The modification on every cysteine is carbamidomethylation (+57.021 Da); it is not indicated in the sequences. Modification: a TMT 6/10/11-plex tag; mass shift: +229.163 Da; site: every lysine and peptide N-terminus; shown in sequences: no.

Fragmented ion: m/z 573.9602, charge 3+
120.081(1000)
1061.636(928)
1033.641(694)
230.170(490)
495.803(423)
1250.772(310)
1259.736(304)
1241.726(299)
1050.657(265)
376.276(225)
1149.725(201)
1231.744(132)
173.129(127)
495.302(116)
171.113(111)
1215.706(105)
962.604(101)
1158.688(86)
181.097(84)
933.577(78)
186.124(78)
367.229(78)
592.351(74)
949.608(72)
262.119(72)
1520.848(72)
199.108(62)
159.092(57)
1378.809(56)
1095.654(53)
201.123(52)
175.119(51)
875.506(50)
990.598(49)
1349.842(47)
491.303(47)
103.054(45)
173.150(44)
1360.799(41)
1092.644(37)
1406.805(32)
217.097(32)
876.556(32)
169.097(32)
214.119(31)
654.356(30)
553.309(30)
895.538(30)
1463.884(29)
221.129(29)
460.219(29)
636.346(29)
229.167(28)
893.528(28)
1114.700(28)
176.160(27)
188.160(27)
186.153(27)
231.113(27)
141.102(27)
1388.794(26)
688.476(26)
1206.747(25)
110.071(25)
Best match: HWTFSSEEQLAR [probable, 90%]
Chemical formula: C74[13C]4H115N20[15N]O23
Calculated mass: 1718.8579 Da
Mass error: +0.5 ppm
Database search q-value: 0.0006
Protein: Cyclin-H (CCNH, P51946)
Species: Homo sapiens
Residues whose order the peaks leave open: F4-A11
Explained peaks:
m/z 110.071: immonium H
m/z 120.081: immonium F
m/z 159.092: immonium W
m/z 175.119: y1
m/z 230.170: tag ion
m/z 367.229: b1
m/z 553.309: b2
m/z 636.346: b3-18
m/z 654.356: b3

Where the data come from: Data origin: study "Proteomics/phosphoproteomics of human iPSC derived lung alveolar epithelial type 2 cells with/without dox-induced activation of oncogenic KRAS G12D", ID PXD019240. The sample was obtained from Homo sapiens. Sample conditions: strain: iPSC line with NKX2-1 GFP and SFTPC tdTomato reporters; material: iPSC-derived alveolar epithelial type 2 cells; genotype: doxycycline-inducible KRAS G12D in AAVS1; extract: whole proteome; tmt mix: doxycycline vs vehicle. Proteolysis: trypsin. Spectra from Q Exactive HF-X. Multiply charged fragments may be listed at their singly charged m/z, since the data were charge-deconvoluted.